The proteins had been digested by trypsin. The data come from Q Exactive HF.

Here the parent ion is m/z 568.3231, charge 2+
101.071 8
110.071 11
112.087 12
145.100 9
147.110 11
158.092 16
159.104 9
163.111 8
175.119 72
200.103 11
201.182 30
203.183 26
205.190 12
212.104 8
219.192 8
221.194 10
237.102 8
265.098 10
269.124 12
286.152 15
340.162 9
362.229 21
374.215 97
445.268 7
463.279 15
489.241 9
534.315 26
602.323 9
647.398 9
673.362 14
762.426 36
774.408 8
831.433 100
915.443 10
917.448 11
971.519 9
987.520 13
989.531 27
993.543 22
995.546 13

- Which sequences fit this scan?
  (itraq8)-GTALDAQR, 0.99

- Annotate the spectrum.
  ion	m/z
y1	175.12
y3	374.22
y4	489.24
y5	602.32
y6	673.36
y7	774.41
b1	362.23
b2	463.28
b3	534.32
b4	647.40
b5	762.43
y1-NH3	158.09
y2-NH3	286.15
b2-H2O	445.27
internal AQ	200.10
Q immonium	101.07
R-NH3 immonium	112.09

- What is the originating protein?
  Laminin subunit alpha-5 (A0A8C2PAL0), residues 1104 to 1111 (other genes whose proteins hold it: 1).

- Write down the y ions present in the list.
  y1, y3, y4, y5, y6 and y7.

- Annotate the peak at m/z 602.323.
  What appears at m/z 602.323 is y5, namely the last 5 residues (LDAQR), charge 1+.